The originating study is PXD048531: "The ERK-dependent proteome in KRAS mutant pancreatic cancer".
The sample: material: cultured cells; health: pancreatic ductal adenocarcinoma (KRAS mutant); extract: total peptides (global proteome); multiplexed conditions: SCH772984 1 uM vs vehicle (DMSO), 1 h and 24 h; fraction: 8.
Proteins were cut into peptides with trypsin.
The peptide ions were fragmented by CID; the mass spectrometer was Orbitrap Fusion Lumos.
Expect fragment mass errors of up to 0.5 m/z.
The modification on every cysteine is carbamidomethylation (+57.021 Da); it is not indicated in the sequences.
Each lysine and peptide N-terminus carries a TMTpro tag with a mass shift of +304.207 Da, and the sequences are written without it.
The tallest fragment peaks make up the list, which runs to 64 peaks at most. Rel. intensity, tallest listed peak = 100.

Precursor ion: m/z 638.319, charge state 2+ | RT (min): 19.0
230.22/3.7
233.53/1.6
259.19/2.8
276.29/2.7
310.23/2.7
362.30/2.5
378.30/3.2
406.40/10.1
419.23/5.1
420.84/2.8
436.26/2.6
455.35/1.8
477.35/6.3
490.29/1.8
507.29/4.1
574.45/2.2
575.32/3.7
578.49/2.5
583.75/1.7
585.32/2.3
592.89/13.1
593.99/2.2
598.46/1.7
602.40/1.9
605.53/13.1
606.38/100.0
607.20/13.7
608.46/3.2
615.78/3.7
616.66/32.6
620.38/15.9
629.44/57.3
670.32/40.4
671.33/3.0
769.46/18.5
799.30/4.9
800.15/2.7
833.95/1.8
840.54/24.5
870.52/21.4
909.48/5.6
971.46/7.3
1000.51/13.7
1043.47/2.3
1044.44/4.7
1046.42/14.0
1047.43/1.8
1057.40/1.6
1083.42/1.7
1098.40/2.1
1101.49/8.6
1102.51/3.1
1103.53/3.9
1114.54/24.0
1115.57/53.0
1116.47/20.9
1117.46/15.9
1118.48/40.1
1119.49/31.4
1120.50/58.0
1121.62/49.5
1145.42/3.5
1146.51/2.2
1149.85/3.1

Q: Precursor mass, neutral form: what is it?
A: Using (m/z − 1.00728) × 2, the mass is 1274.623 Da.

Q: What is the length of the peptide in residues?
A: Residue count: 8.

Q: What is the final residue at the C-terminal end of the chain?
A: That is arginine (R).

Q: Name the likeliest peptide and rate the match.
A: {"TAEYACTR": "99%"}

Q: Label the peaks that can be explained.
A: {"276.29": "y2", "436.26": "y3", "507.29": "y4", "670.32": "y5", "799.30": "y6", "870.52": "y7", "406.40": "b1", "477.35": "b2", "606.38": "b3", "769.46": "b4", "840.54": "b5", "1000.51": "b6", "1101.49": "b7", "259.19": "y2-NH3", "419.23": "y3-NH3", "490.29": "y4-NH3", "378.30": "a1", "578.49": "a3", "629.44": "precursor-H2O++", "607.20": "b3 M+1", "671.33": "y5 M+1", "800.15": "y6 M+1", "1102.51": "b7 M+1"}